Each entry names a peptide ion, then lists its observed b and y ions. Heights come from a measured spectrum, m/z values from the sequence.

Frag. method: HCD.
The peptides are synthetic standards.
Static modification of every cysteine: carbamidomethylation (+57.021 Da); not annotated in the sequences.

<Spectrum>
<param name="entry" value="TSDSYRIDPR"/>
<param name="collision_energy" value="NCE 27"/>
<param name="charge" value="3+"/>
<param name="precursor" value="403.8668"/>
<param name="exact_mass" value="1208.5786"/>
<m_z>175.119 189.087 272.172 304.114 391.146 453.743 469.714 511.257 554.773</m_z>
<intensity>5 6 100 1 1 1 1 3 4</intensity>
<ion>"y1" "b2" "y2" "b3" "b4" "y7^2" "b8^2" "y8^2" "y9^2"</ion>
</Spectrum>

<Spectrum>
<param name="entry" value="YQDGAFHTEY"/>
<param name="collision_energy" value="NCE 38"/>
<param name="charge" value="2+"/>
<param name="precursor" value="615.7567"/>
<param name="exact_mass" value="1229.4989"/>
<m_z>182.081 292.129 311.124 384.172 407.156 410.175 412.171 464.178 525.220 535.215 549.230 696.299 767.336 819.342 824.357 939.384 1049.432 1067.443</m_z>
<intensity>99 100 3 3 19 2 13 3 9 2 98 24 5 2 19 26 6 2</intensity>
<ion>"y1" "b2" "y2" "y6^2" "b3" "b7^2" "y3" "b4" "b9^2" "b5" "y4" "y5" "y6" "b7" "y7" "y8" "b9" "y9"</ion>
</Spectrum>

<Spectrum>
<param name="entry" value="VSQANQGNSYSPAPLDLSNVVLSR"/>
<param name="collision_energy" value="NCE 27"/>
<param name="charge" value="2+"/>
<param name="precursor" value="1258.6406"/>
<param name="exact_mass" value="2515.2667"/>
<m_z>175.119 262.151 375.235 474.303 628.305 774.447 887.531 1136.497 1212.695 1304.587 1380.785 1467.817 1888.976</m_z>
<intensity>20 21 26 20 11 13 18 13 69 16 100 56 11</intensity>
<ion>"y1" "y2" "y3" "y4" "b6" "y7" "y8" "b11" "y11" "b13" "y13" "y14" "y18"</ion>
</Spectrum>

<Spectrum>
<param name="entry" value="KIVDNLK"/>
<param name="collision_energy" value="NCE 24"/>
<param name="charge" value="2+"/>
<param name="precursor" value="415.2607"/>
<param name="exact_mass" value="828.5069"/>
<m_z>147.113 242.186 260.197 374.240 456.282 489.267 588.335 683.409 701.419</m_z>
<intensity>49 11 16 22 16 16 100 15 75</intensity>
<ion>"y1" "b2" "y2" "y3" "b4" "y4" "y5" "b6" "y6"</ion>
</Spectrum>

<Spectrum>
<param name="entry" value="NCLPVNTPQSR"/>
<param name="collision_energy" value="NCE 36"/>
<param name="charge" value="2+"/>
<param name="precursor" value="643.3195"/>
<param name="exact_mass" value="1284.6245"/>
<m_z>175.119 262.151 275.081 388.165 390.210 449.741 485.218 487.262 506.283 588.310 702.353 801.421 898.474 1011.558</m_z>
<intensity>3 2 40 16 1 3 1 11 1 5 12 7 100 11</intensity>
<ion>"y1" "y2" "b2" "b3" "y3" "y8^2" "b4" "y4" "y9^2" "y5" "y6" "y7" "y8" "y9"</ion>
</Spectrum>

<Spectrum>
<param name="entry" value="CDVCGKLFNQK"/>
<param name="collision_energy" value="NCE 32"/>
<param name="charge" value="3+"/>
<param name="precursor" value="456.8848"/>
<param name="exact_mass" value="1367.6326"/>
<m_z>147.113 195.111 275.171 276.065 325.187 360.644 375.133 389.214 417.186 417.745 490.720 497.761 535.164 536.283 547.295 592.185 604.808 649.367 777.462 834.483 994.514</m_z>
<intensity>41 3 14 47 4 2 29 27 2 20 2 100 5 58 38 2 37 54 6 30 16</intensity>
<ion>"y1" "y3^2" "y2" "b2" "y5^2" "b6^2" "b3" "y3" "b7^2" "y7^2" "b8^2" "y8^2" "b4" "y4" "y9^2" "b5" "y10^2" "y5" "y6" "y7" "y8"</ion>
</Spectrum>